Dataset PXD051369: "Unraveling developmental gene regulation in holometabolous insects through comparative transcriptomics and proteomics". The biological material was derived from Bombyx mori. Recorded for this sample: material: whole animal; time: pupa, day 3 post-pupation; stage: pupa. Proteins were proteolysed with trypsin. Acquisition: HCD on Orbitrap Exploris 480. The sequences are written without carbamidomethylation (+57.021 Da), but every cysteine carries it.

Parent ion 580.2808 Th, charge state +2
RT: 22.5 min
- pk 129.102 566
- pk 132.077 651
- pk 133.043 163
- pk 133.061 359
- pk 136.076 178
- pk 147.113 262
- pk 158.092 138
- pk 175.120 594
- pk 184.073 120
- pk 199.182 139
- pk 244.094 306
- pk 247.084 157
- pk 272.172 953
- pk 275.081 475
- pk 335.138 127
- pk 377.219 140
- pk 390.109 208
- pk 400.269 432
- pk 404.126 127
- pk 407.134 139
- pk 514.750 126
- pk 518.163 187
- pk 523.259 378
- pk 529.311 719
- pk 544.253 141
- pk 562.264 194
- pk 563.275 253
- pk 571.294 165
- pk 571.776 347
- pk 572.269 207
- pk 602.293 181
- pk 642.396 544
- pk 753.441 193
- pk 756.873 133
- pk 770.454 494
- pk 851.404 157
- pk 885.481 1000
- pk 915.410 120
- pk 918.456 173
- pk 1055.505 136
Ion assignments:
- 175.120: y1+ +R
- 272.172: y2+ +P
- 400.269: y3+ +K
- 529.311: y4+ +E
- 642.396: y5+ +I
- 770.454: y6+ +Q
- 885.481: y7+ +D
- 523.259: y8++ +C
- 275.081: b2+ +NC
- 390.109: b3+ +D
- 518.163: b4+ +Q
- 158.092: y1-NH3+
- 377.219: y6-NH3++
- 514.750: y8-NH3++
- 247.084: a2+
- 244.094: int. DQ
- 404.126: int. CDQ
- 133.043: Imm-C(cam)
Proposed peptide: NCDQIEKPR [confident, 99%]
Mods: only the fixed ones | Theoretical neutral mass: 1158.5452 Da | Explained intensity: 59% | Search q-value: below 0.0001